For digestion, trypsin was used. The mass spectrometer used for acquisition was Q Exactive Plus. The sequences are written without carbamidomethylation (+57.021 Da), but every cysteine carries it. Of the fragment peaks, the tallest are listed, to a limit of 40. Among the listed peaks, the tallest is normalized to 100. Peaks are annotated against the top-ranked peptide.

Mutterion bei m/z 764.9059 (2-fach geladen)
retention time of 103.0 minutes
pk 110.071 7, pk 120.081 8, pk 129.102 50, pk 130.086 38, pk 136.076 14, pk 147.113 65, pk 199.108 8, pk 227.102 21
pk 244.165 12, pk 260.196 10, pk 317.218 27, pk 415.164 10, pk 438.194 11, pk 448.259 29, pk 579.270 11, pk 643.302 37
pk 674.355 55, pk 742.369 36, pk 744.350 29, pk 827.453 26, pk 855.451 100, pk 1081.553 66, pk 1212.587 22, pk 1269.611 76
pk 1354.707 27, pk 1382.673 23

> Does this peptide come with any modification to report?
No modification to report.

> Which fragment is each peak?
147.113: y1, 260.196: y2, 317.218: y3, 448.259: y4, 674.355: y6, 643.302: b5, 742.369: b6, 855.451: b7, 1081.553: b9, 1212.587: b10, 1269.611: b11, 129.102: y1-H2O, 130.086: y1-NH3, 1354.707: y12-H2O, 199.108: internal PE-CO, 227.102: internal PE, 415.164: internal PEMG

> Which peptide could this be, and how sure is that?
RLEEDVLPEMGIK, probability 99%

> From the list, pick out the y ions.
y1, y2, y3, y4 and y6.

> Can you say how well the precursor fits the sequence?
theoretical_mz=764.9056; error=+0.4 ppm.

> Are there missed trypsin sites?
Cleavage was missed after R1, for a total of 1.